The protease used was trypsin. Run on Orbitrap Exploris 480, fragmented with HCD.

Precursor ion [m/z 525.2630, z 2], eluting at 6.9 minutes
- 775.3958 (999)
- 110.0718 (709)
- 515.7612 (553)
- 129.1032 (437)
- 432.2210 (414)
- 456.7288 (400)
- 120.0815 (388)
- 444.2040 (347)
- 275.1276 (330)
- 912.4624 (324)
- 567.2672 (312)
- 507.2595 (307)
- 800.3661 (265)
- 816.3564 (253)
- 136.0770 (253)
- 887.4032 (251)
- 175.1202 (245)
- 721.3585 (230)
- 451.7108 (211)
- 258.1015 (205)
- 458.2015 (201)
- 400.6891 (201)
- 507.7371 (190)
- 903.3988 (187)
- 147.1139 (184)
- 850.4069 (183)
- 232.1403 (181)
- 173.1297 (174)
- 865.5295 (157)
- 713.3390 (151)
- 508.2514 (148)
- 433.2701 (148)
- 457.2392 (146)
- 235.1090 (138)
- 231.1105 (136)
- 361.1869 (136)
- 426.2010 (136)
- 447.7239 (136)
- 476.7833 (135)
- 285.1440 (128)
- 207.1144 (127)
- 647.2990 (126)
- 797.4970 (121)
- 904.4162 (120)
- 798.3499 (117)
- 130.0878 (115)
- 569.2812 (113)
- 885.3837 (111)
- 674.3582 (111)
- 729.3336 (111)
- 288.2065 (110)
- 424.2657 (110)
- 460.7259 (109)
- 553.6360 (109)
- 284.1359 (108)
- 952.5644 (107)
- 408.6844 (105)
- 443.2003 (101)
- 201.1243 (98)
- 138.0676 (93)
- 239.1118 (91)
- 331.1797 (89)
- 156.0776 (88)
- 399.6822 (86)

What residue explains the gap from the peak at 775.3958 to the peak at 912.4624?
The spacing of 137.0666 matches histidine (H), whose residue mass is 137.0589.

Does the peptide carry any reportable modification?
No modifications to list.

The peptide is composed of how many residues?
A total of 8 residues.

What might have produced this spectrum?
  HHTEQELR, highly likely

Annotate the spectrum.
775.3958 (y6), 110.0718 (H immonium), 456.7288 (y7^2), 275.1276 (b2), 912.4624 (y7), 175.1202 (y1), 447.7239 (y7-18^2), 674.3582 (y5), 288.2065 (y2)

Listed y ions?
y1, y2, y5, y6 and y7.

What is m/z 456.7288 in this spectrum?
At m/z 456.7288: y7^2, corresponding to the last 7 residues (HTEQELR), charge 2+.